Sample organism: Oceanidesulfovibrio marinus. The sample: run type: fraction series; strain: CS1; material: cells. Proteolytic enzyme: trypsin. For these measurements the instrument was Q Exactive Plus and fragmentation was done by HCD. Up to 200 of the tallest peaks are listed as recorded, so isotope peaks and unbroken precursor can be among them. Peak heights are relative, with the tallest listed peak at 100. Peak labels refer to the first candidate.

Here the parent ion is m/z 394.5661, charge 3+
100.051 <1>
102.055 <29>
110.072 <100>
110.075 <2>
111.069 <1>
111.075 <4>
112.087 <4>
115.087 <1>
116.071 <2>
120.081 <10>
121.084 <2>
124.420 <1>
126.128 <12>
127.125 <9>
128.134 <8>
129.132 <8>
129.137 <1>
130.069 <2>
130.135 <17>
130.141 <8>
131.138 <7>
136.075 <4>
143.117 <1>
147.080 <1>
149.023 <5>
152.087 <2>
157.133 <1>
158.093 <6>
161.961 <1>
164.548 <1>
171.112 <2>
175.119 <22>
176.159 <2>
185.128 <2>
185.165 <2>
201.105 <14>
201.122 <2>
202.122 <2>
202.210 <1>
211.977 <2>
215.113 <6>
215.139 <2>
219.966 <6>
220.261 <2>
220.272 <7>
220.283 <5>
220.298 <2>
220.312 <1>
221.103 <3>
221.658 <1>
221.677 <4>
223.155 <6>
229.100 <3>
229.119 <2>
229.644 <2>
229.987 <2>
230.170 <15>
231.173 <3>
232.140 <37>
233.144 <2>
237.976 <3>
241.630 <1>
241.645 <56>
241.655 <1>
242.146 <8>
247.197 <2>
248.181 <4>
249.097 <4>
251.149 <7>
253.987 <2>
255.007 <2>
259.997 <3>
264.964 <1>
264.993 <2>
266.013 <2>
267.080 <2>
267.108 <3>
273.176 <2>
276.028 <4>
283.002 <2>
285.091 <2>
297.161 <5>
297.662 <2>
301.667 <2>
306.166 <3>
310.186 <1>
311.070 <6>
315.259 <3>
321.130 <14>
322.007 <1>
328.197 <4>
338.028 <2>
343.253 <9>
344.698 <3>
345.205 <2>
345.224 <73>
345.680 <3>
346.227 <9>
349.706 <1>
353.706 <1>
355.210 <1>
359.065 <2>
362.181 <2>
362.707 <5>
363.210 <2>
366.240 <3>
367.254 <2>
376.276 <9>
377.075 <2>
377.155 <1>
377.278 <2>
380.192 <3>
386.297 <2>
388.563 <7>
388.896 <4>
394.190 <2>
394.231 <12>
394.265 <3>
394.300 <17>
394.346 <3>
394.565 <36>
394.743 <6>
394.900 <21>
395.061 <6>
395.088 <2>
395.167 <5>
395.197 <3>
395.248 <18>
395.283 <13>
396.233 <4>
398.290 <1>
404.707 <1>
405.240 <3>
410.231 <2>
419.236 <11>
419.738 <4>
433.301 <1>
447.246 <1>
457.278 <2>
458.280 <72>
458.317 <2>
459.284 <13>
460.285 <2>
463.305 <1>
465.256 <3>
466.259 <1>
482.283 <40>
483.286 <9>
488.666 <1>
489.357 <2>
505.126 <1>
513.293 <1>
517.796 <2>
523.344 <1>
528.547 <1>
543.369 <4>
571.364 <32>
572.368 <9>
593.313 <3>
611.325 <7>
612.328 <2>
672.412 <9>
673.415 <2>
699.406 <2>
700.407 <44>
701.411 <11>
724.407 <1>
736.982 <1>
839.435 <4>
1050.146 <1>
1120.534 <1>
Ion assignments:
102.055: E immonium
110.072: H immonium
111.075: H immonium+i
112.087: R-17 immonium
126.128: reporter ion
127.125: reporter ion
128.134: reporter ion
129.132: reporter ion
129.137: reporter ion
130.135: reporter ion
130.141: reporter ion
131.138: reporter ion
143.117: int LG-28
158.093: y_1-17
171.112: int LG
175.119: y_1
201.122: int DL-28
215.113: y_2-17
223.155: int HL-28
229.119: int DL
230.170: intact tag
231.173: intact tag+i
232.140: y_2
233.144: y_2+i
241.645: y_4(2+)
242.146: y_4(2+)+i
249.097: int EH-18
251.149: int HL
267.108: int EH
297.161: y_5-18(2+)
297.662: y_5-18(2+)+i
306.166: y_5(2+)
315.259: a_1
328.197: y_3-17
343.253: b_1
345.224: y_3
346.227: y_3+i
353.706: y_6-18(2+)
362.181: int LEH-18
362.707: y_6(2+)
363.210: y_6(2+)+i
380.192: int LEH
388.563: precursor-18(3+)
388.896: precursor-18(3+)+i
394.565: precursor(3+)
394.900: precursor(3+)+i
410.231: b_5-18(2+)
419.236: b_5(2+)
419.738: b_5(2+)+i
458.280: b_2
459.284: b_2+i
460.285: b_2+2i
465.256: y_4-17
466.259: y_4-17+i
482.283: y_4
483.286: y_4+i
543.369: a_3
571.364: b_3
572.368: b_3+i
593.313: y_5-18
611.325: y_5
612.328: y_5+i
672.412: a_4
673.415: a_4+i
700.407: b_4
701.411: b_4+i
724.407: y_6
839.435: y_7
Shortlist:
1. [+229.1629]-IDLEHLGR: 0.99
Calculated monoisotopic mass: 1180.6767 Da; Precursor mass error: -0.2 ppm; Cleavages seen: 7 of 7; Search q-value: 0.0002; Observed mass: 1180.676 Da; Order not shown by the fragments: none